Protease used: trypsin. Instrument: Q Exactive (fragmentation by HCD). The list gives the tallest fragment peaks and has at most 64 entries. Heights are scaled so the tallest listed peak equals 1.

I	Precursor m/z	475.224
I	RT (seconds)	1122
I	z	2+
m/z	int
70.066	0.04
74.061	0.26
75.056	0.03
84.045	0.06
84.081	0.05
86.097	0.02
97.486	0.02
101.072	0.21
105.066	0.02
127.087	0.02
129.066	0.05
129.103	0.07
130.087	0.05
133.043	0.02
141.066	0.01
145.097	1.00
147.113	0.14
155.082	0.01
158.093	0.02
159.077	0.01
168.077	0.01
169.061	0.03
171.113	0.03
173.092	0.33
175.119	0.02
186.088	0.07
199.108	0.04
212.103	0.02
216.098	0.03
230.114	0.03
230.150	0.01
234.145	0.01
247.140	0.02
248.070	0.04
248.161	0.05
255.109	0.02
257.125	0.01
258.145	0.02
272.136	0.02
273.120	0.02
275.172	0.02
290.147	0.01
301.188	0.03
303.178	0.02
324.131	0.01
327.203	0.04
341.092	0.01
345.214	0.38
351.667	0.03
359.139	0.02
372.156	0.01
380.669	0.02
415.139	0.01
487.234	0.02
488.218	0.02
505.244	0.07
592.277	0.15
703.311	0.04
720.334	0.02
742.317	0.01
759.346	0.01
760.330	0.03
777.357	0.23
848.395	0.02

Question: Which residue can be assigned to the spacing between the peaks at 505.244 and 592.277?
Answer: Observed difference: 87.033. Matching residue: serine (S). Residue mass: 87.032.

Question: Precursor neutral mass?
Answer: From (m/z − 1.00728) × 2 we get 948.433 Da.

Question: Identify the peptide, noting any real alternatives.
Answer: TAGQSC(cam)PTK
Certainty: confident

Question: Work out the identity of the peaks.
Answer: 70.07 = imm. P, 74.06 = a1, 84.05 = imm. Q-NH3, 84.08 = imm. K-NH3, 101.07 = imm. Q, 129.07 = int. AG, 129.10 = y1-H2O, 130.09 = y1-NH3, 133.04 = imm. C(cam), 145.10 = a2, 147.11 = y1, 155.08 = b2-H2O, 158.09 = int. GQ-CO, 171.11 = int. PT-CO, 173.09 = b2, 186.09 = int. GQ, 199.11 = int. PT, 212.10 = b3-H2O, 216.10 = int. QS, 230.11 = b3, 230.15 = y2-H2O, 248.07 = int. SC(cam), 248.16 = y2, 255.11 = int. GQS-H2O, 257.13 = int. AGQ, 273.12 = int. GQS, 327.20 = y3-H2O, 345.21 = y3, 351.67 = y6-H2O(2+), 359.14 = int. C(cam)PT, 380.67 = y7-NH3(2+), 487.23 = y4-H2O, 488.22 = y4-NH3, 505.24 = y4, 592.28 = y5, 703.31 = y6-NH3, 720.33 = y6, 759.35 = y7-H2O, 760.33 = y7-NH3, 777.36 = y7, 848.40 = y8